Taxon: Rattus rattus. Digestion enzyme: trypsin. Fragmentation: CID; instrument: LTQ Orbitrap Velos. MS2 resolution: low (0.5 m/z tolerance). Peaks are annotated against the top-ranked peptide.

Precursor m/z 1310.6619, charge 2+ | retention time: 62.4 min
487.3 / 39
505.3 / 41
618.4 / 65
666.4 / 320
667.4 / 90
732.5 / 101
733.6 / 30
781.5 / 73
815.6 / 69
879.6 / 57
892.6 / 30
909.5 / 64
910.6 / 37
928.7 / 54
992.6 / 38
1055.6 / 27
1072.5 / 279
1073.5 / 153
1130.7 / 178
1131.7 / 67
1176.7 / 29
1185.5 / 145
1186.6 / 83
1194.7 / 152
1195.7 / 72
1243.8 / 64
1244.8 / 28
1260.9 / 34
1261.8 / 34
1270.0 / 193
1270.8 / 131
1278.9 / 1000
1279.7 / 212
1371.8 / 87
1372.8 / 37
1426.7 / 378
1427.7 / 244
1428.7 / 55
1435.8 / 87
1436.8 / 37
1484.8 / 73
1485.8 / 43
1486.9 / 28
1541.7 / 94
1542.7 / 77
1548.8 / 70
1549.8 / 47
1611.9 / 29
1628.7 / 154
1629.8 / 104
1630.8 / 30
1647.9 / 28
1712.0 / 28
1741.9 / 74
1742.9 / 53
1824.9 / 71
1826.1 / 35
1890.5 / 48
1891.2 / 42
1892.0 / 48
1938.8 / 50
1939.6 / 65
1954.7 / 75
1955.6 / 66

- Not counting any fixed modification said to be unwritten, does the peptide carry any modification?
  Yes - an iTRAQ 8-plex tag on the N-terminus and oxidation on M5.

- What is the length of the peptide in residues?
  Residues: 19.

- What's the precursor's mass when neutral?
  (m/z − 1.00728) × 2 = 2619.309 Da.

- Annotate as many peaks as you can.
  666.4 (y5); 781.5 (y6); 909.5 (y7); 1072.5 (y8); 1185.5 (y9); 1426.7 (y11); 1541.7 (y12); 1628.7 (y13); 1741.9 (y14); 505.3 (b2); 618.4 (b3); 732.5 (b4); 879.6 (b5); 992.6 (b6); 1194.7 (b8); 1435.8 (b10); 1548.8 (b11); 1712.0 (b12); 1055.6 (y8-NH3); 487.3 (b2-H2O); 1176.7 (b8-H2O); 1279.7 (a9); 667.4 (y5 iso1); 733.6 (b4 iso1); 910.6 (y7 iso1); 1073.5 (y8 iso1); 1186.6 (y9 iso1); 1195.7 (b8 iso1); 1427.7 (y11 iso1); 1436.8 (b10 iso1); 1542.7 (y12 iso1); 1549.8 (b11 iso1); 1629.8 (y13 iso1); 1742.9 (y14 iso1)

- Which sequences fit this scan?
  (itraq8)-SLLNM(ox)LSDLQIYQDSFEQR (confident, 99%)

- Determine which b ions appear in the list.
  b2, b3, b4, b5, b6, b8, b10, b11 and b12.